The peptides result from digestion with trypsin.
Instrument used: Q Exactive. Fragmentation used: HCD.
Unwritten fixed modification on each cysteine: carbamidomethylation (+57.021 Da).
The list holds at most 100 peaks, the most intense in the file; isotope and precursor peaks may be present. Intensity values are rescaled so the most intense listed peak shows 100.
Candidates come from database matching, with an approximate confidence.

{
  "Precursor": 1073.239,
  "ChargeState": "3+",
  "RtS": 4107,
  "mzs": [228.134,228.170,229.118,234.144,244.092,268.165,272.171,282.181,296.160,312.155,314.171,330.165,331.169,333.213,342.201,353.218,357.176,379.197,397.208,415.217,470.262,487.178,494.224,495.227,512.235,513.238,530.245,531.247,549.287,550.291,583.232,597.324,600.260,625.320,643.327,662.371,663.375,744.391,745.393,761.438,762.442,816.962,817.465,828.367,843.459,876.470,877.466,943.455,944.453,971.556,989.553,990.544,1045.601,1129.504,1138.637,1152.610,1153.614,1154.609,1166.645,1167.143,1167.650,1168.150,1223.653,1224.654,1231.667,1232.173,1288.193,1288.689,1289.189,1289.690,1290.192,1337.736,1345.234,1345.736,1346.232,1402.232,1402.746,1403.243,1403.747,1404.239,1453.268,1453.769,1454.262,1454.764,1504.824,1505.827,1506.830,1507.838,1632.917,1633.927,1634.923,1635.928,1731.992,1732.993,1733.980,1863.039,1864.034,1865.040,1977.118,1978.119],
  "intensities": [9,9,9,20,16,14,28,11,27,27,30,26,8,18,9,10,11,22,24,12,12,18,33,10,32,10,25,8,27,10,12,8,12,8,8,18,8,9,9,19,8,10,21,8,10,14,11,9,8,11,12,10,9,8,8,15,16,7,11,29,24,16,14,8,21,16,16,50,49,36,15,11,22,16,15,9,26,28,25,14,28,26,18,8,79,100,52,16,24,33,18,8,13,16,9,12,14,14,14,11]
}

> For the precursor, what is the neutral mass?
Result 3216.695 Da; calc: (m/z − 1.00728) × 3.

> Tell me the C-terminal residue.
Lysine (K)

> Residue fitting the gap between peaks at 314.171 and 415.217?
Measured gap 101.046 versus residue mass 101.048: a match to threonine (T).

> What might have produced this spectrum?
EALTDINEGADILMVKPALAYLDVISEVSK, 99%

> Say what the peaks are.
  228.134 internal-IN
  228.170 internal-VK
  229.118 internal-DI
  234.144 y2
  244.092 internal-NE
  282.181 internal-PAL
  296.160 b3-H2O
  312.155 internal-LTD-H2O
  314.171 b3
  330.165 internal-LTD
  331.169 internal-LTD iso1
  333.213 y3
  342.201 internal-DIL
  353.218 internal-PALA
  357.176 internal-INE
  397.208 b4-H2O
  415.217 b4
  512.235 b5-H2O
  513.238 b5-H2O iso1
  530.245 b5
  531.247 b5 iso1
  549.287 y5
  550.291 y5 iso1
  625.320 b6-H2O
  643.327 b6
  662.371 y6
  663.375 y6 iso1
  761.438 y7
  762.442 y7 iso1
  816.962 y15 2+
  876.470 y8
  877.466 y8 iso1
  989.553 y9
  1129.504 b11
  1152.610 y10
  1153.614 y10 iso1
  1154.609 y10 iso2
  1166.645 y22 2+
  1223.653 y11
  1224.654 y11 iso1
  1288.193 y24 2+
  1402.232 y26 2+
  1504.824 y14
  1505.827 y14 iso1
  1506.830 y14 iso2
  1507.838 y14 iso3
  1632.917 y15
  1633.927 y15 iso1
  1634.923 y15 iso2
  1635.928 y15 iso3
  1731.992 y16
  1732.993 y16 iso1
  1863.039 y17
  1864.034 y17 iso1
  1865.040 y17 iso2

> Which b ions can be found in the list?
b3, b4, b5, b6 and b11.

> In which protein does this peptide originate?
Delta-aminolevulinic acid dehydratase (Cthe_2529, A3DIF2, Acetivibrio thermocellus), residues 231 to 260.